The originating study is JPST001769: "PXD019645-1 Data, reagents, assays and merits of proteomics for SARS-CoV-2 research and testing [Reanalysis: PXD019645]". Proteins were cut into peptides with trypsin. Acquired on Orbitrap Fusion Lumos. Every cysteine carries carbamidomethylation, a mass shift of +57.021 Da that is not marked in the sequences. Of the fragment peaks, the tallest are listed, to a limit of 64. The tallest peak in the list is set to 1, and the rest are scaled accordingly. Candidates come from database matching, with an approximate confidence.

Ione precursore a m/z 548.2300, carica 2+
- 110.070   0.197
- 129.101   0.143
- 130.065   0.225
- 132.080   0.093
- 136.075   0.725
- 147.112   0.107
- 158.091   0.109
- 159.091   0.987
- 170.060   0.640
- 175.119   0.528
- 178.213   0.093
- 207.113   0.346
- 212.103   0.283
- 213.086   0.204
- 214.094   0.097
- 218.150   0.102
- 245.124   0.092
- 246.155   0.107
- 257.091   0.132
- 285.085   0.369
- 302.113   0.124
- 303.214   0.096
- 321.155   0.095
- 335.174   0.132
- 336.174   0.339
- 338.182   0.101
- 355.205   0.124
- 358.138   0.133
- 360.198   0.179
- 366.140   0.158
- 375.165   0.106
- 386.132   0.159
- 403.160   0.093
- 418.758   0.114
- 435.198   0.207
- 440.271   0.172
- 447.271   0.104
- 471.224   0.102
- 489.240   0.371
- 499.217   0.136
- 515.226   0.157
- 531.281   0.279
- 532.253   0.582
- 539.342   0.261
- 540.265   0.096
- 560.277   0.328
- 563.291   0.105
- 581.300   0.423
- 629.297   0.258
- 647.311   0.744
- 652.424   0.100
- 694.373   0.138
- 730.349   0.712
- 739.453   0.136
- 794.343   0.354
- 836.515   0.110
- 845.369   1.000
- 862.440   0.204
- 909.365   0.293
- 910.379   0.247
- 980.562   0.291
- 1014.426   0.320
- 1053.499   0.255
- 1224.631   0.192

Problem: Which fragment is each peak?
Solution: y1-17 (158.091), immonium W (159.091), y1 (175.119), y4(2+) (245.124), y2 (246.155), b2 (302.113), y3 (360.198), y4 (489.240), y5 (560.277), y6-18 (629.297), y6 (647.311), y7-64 (730.349), y7 (794.343), y8-64 (845.369), y8 (909.365)

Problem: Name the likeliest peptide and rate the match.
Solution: WDM[Oxidation]SAENAR (0.99)

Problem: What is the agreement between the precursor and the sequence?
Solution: The theoretical m/z is 548.2298, which gives an error of +0.3 ppm.

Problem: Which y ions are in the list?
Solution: y1, y2, y3, y4, y5, y6, y7 and y8.